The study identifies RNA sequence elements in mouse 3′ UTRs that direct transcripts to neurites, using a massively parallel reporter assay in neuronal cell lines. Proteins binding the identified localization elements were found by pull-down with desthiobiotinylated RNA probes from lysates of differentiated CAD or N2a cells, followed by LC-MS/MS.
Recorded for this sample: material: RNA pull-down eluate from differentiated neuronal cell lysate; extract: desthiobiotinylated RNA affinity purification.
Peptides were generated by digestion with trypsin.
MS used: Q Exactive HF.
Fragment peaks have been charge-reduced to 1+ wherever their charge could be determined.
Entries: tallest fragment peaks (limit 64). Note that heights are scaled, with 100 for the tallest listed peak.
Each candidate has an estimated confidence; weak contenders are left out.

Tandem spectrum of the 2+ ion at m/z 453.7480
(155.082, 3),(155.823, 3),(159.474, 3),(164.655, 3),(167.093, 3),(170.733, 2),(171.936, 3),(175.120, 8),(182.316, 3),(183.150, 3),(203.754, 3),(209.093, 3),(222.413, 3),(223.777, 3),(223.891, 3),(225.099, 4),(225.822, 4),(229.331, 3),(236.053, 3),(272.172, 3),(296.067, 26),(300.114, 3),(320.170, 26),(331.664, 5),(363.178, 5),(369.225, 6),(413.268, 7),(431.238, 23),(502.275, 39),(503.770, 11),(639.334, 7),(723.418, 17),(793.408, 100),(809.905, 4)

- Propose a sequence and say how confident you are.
  LPGHAGGAAR
Probability correct: 98%
Alternative assignments: none close

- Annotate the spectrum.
  - internal PG, 155.08
- y1, 175.12
- a2, 183.15
- y7²⁺, 320.17
- internal PGHA, 363.18
- y5, 431.24
- y6, 502.28
- y7, 639.33
- y9, 793.41

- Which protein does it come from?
  Tumor suppressor ARF (Cdkn2a, Q64364), residues 103 to 112.